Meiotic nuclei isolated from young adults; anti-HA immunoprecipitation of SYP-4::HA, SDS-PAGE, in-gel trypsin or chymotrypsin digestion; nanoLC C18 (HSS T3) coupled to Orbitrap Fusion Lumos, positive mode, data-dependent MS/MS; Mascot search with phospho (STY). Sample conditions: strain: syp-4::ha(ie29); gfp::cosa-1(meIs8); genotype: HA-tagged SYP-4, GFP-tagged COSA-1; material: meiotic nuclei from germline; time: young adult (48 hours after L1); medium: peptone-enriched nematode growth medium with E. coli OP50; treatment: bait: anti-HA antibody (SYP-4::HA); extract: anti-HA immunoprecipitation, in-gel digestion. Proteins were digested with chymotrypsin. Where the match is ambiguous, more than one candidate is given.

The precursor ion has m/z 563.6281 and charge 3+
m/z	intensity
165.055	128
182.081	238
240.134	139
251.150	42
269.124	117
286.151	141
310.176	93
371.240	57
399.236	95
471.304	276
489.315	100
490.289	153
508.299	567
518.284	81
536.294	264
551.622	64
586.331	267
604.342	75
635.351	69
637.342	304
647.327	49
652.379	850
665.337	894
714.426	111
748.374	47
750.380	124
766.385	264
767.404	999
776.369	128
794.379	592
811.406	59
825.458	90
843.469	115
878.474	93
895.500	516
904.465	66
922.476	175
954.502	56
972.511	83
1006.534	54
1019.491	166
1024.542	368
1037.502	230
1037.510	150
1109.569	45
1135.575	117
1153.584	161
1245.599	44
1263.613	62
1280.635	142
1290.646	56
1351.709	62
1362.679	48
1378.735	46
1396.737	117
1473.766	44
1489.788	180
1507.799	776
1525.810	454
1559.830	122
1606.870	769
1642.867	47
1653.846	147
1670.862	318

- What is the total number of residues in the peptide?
  Residue count: 13.

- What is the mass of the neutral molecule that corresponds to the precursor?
  Neutral mass = 3 × (m/z − 1.00728) = 1687.862 Da.

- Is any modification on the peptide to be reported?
  Negative.

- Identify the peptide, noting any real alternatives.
  ERLHEEKDSRVKY
Reliability: firm
Not ruled out: none close

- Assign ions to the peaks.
  767.404 is y6+, 665.337 is b5+, 652.379 is y5+, 1507.799 is b12+, 794.379 is b6+, 508.299 is a4+, 895.500 is y7+, 1024.542 is y8+, 637.342 is a5+, 471.304 is int(SRVK), 536.294 is b4+, 766.385 is a6+, 182.081 is y1+, 1037.502 is b8+, 1489.788 is b12-H2O+, 922.476 is b7+, 1019.491 is b8-H2O+, 1153.584 is y9+, 1280.635 is b10+, 286.151 is b2+, 776.369 is b6-H2O+, 750.380 is y6-NH3+, 1559.830 is y12+, 269.124 is b2-NH3+, 1135.575 is y9-H2O+, 399.236 is b3+, 310.176 is y2+, 878.474 is y7-NH3+, 518.284 is b4-H2O+, 635.351 is y5-NH3+, 904.465 is b7-H2O+, 1263.613 is b10-NH3+, 371.240 is a3+, 1290.646 is y10+, 1006.534 is y8-H2O+, 647.327 is b5-H2O+, 1362.679 is b11-NH3+, 251.150 is int(LH)

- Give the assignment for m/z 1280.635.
  m/z 1280.635 is labelled b10+, which refers to the first 10 residues (ERLHEEKDSR), charge 1+.

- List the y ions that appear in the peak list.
  y1, y2, y5, y6, y7, y8, y9, y10 and y12.

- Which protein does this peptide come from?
  Phosphoethanolamine N-methyltransferase 2 (pmt-2, Q22993), residues 265 to 277.

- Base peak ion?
  Assignment for m/z 767.404: y6+, i.e. the last 6 residues (DSRVKY), charge 1+.